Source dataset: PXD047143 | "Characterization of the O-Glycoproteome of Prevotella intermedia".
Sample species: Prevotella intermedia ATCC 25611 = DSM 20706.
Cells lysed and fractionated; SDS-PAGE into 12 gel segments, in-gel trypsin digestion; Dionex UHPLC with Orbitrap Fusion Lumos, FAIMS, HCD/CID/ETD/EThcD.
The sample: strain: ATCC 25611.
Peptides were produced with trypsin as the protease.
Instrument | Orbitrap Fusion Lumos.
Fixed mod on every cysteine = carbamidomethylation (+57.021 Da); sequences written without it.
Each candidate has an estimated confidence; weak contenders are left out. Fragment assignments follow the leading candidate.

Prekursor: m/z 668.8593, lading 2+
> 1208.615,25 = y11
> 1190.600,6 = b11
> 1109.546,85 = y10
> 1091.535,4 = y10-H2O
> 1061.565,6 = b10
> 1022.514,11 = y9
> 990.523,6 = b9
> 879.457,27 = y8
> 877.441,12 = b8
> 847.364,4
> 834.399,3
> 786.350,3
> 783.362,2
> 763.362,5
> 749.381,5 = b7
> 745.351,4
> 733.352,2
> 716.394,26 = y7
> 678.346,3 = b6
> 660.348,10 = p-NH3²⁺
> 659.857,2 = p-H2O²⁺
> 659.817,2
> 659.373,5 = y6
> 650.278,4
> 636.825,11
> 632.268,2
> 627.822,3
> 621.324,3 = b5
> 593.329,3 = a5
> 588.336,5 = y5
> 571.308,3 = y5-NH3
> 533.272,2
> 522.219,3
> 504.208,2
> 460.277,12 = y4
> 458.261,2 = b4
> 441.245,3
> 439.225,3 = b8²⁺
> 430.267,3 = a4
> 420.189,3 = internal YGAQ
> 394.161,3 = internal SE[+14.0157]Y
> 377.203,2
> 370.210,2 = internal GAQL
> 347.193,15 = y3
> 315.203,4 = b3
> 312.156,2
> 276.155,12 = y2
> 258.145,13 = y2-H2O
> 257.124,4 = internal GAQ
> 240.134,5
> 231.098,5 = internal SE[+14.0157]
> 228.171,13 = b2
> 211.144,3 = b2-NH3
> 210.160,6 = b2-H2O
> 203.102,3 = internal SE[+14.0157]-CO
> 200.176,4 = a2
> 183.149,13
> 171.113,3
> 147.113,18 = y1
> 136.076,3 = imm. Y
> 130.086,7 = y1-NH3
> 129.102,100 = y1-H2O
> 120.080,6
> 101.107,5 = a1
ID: KVSE[+14.0157]YGAQLAEK [fairly confident]
Theoretical neutral mass: 1335.7034 Da; Precursor error: +0.5 ppm; Cleavages seen: 11 of 11; Source protein: Small ribosomal subunit protein uS4 (rpsD, A0A0H5BM77); Protein positions: 43-54; Order not shown by the fragments: none